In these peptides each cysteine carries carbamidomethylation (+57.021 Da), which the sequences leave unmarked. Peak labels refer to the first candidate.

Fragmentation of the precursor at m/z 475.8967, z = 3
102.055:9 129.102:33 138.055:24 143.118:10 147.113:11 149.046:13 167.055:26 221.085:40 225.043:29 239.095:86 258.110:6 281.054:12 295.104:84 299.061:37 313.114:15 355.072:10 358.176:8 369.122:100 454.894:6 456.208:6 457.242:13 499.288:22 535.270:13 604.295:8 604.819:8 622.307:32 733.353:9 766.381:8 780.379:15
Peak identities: 147.113 is y1 +K | 535.270 is y5 | 622.307 is y6 +S | 780.379 is y8 +SA | 499.288 is b5 | 733.353 is b7 +M(ox)S | 129.102 is y1-H2O | 604.295 is y6-H2O | 358.176 is b7-H2O^2 | 102.055 is imm(E)
Best match: KIGEAM(ox)SASSTAEK (0.90)
PTMs: oxidation on M6; Formula: C57H100N16O24S; Mass error: -9.4 ppm; Bonds covered: 6 of 13; Residues whose order the peaks leave open: K1-A5, S10-E13

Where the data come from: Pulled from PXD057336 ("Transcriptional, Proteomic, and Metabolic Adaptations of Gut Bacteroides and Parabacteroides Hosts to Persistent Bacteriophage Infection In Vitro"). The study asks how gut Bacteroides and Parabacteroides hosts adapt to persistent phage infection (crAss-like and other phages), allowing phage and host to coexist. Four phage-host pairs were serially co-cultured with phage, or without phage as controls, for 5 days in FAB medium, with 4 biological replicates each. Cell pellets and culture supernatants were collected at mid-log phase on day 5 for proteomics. The proteins had been digested by trypsin. Fragmentation was carried out by HCD, with Orbitrap Exploris 480 as the instrument.